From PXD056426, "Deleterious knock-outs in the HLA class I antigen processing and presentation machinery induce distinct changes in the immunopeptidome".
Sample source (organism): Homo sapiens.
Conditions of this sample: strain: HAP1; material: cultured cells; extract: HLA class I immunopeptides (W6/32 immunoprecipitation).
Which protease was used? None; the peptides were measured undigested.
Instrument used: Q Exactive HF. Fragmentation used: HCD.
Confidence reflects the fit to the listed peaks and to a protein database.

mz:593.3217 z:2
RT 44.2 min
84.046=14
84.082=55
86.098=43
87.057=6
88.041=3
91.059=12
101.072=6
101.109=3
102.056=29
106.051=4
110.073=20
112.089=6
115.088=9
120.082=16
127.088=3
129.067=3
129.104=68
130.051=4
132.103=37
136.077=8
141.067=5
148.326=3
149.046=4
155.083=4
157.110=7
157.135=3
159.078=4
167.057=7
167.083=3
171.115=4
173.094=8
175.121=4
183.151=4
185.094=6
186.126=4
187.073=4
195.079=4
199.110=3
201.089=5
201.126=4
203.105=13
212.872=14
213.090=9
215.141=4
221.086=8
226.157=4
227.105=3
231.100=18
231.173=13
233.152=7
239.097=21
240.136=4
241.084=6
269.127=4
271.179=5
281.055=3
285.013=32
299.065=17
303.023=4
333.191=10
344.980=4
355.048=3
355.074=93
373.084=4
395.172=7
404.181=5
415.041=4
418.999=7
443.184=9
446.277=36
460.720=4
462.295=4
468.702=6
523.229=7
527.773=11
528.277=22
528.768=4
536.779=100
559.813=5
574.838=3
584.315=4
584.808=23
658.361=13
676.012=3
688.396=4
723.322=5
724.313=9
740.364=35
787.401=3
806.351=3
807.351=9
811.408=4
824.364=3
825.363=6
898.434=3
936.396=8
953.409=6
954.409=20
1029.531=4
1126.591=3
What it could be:
  RELEPDASRL, 99%
Modifications: none
Precursor mass error: +11.7 ppm
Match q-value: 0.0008
Organism: Homo sapiens
Measured neutral mass: 1184.629 Da
Residues the ladder does not order: E2-L3, P5-D6
Assignments:
m/z 132.103: y1 +L
m/z 446.277: y4 +ASR
m/z 658.361: y6 +PD
m/z 787.401: y7 +E
m/z 1029.531: y9 +EL
m/z 528.277: b4
m/z 740.364: b6 +PD
m/z 811.408: b7 +A
m/z 898.434: b8 +S
m/z 527.773: b9^2 +R
m/z 271.179: y2-NH3
m/z 269.127: b2-NH3
m/z 584.315: p-H2O^2
m/z 584.808: p-NH3^2
m/z 84.046: Imm-E-H2O
m/z 86.098: Imm-L/I
m/z 88.041: Imm-D
m/z 102.056: Imm-E
m/z 112.089: Imm-R-NH3